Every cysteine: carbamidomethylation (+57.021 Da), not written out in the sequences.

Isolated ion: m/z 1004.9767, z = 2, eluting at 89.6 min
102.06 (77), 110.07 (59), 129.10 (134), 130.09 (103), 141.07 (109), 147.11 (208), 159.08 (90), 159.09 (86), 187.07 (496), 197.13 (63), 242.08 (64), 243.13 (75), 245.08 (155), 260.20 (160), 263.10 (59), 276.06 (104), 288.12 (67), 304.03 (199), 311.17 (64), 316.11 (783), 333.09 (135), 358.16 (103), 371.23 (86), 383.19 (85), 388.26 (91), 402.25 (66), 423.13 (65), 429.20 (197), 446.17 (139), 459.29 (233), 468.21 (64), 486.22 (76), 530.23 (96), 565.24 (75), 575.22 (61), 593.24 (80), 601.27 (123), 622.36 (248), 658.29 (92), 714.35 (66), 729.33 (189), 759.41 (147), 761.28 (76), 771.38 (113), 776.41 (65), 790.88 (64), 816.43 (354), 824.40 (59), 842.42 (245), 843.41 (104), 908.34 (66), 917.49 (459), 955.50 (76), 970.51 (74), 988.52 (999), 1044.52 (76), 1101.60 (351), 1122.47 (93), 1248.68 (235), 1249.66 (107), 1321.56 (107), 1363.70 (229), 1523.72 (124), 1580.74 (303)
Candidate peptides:
#1 ADELGCDFIATGHYAQIK [0.99]
Mods: only the fixed ones
Cleavages seen: 16 of 17
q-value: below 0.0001
Source protein: tRNA-specific 2-thiouridylase MnmA (mnmA, A0AAI8MPF5)
Protein positions: 106-123
Taxon: Helicobacter cinaedi
What each peak is: 147.11: y1 +K; 260.20: y2 +I; 388.26: y3 +Q; 459.29: y4 +A; 622.36: y5 +Y; 759.41: y6 +H; 816.43: y7 +G; 917.49: y8 +T; 988.52: y9 +A; 1101.60: y10 +I; 1248.68: y11 +F; 1363.70: y12 +D; 1523.72: y13 +C; 1580.74: y14 +G; 790.88: y14++; 187.07: b2 +AD; 316.11: b3 +E; 429.20: b4 +L; 486.22: b5 +G; 761.28: b7 +CD; 908.34: b8 +F; 129.10: y1-H2O; 130.09: y1-NH3; 371.23: y3-NH3; 970.51: y9-H2O; 468.21: b5-H2O; 159.08: a2; 288.12: a3; 243.13: internal-EL; 245.08: internal-DE; 263.10: internal-DF; 276.06: internal-CD; 333.09: internal-GCD; 358.16: internal-DEL; 423.13: internal-CDF; 446.17: internal-LGCD; 102.06: Imm-E; 110.07: Imm-H

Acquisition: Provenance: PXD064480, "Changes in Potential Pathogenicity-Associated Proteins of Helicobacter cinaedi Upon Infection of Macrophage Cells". Sampled organism(s): Helicobacter cinaedi CCUG 18818 = ATCC BAA-847. Conditions of this sample: strain: ATCC BAA-847. The protease here was trypsin. Data acquired on Q Exactive HF.